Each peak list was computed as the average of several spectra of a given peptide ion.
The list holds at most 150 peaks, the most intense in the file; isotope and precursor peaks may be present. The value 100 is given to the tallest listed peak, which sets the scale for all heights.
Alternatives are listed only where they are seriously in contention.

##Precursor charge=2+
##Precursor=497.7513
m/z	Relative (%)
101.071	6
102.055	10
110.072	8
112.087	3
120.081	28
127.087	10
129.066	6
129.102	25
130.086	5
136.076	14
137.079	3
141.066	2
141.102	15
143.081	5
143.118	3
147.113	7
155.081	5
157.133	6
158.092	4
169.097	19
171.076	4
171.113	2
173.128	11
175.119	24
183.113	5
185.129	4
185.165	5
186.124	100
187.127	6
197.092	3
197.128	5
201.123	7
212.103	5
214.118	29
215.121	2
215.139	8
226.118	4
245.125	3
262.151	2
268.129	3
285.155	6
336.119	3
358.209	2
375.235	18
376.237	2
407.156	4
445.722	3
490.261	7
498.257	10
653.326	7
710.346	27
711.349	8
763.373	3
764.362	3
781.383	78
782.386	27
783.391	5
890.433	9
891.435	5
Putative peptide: NVAGYDLSR
ID confidence: 0.99
Mods: none
Formula: C42H67N13O15
Calculated mass: 993.4880 Da
Intensity explained: 68%
Bonds covered: 7 of 8
Protein: Glycolate oxidase subunit GlcE (glcE, P52073)
Organism: Escherichia coli
Order not fixed by the main ion series: N1-V2
Fragment ions: 175.119 [y1]; 262.151 [y2]; 375.235 [y3]; 490.261 [y4]; 653.326 [y5]; 710.346 [y6]; 781.383 [y7]; 214.118 [b2]; 285.155 [b3]; 158.092 [y1-17]; 245.125 [y2-17]; 358.209 [y3-17]; 763.373 [y7-18]; 764.362 [y7-17]; 197.092 [b2-17]; 268.129 [b3-17]; 186.124 [a2]; 101.071 [AG-28 internal]; 129.066 [AG internal]; 143.118 [VA-28 internal]; 171.113 [VA internal]; 173.128 [LS-28 internal]; 183.113 [LS-18 internal]; 201.123 [LS internal]; 336.119 [GYD internal]; 407.156 [AGYD internal]; 112.087 [imm(R-17)]; 136.076 [imm(Y)]; 137.079 [imm(Y) isotope]; 187.127 [a2 isotope]; 215.121 [b2 isotope]; 376.237 [y3 isotope]; 711.349 [y6 isotope]; 782.386 [y7 isotope]; 783.391 [y7 2nd isotope]

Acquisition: Sample species: Escherichia coli. How were the ions fragmented? By HCD.